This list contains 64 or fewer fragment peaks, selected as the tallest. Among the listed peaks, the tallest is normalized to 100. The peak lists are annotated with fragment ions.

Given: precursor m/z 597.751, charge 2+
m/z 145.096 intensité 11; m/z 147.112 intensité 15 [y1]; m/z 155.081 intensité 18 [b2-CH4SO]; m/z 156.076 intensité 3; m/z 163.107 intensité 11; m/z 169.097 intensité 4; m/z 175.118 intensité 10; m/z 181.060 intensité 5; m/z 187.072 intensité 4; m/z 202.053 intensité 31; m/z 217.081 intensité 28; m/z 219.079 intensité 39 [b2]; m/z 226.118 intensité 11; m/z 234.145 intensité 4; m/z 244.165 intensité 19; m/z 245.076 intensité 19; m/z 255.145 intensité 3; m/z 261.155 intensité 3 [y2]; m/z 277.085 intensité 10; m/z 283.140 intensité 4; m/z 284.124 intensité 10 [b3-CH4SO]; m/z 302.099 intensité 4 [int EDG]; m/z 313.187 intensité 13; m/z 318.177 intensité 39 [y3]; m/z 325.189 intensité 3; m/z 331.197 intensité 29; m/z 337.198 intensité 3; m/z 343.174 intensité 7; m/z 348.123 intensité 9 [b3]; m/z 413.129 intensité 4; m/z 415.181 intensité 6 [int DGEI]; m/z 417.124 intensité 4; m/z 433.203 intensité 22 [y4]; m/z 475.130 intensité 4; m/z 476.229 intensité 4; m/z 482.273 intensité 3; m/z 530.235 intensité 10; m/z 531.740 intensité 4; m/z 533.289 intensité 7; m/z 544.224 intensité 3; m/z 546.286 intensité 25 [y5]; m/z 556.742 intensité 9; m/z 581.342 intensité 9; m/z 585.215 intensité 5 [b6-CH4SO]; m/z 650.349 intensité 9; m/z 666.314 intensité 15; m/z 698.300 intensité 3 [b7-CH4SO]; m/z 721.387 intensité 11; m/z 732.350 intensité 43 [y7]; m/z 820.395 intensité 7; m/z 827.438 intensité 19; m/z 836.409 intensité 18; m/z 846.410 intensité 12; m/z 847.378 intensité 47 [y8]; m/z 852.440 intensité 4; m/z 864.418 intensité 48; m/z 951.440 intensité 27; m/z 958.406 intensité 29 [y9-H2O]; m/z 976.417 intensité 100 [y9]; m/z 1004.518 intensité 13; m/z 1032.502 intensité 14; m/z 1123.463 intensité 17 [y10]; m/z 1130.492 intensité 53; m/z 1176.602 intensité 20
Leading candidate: AM[+15.9949]EDGEIDGNK (99%)
Modified residues: oxidation on M2
Chemical formula: C46H75N13O22S
Calculated monoisotopic mass: 1193.4870 Da
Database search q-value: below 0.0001
Source protein: Nucleolin (NCL, P19338)
Protein's organism: Homo sapiens
Cleavage: one end was not made by the enzyme

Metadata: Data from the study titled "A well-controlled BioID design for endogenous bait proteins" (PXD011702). The material is from Homo sapiens. The sample: strain: HCT116; material: cells; treatment: doxorubicin and biotin; dose: doxorubicin 1 µM; biotin 50 µM; time: 24 h; medium: McCoy's 5A with dialyzed FBS; extract: streptavidin enrichment of biotinylated proteins. The digestion used trypsin. Instrument used: Q Exactive. Fragment peaks have been charge-reduced to 1+ wherever their charge could be determined.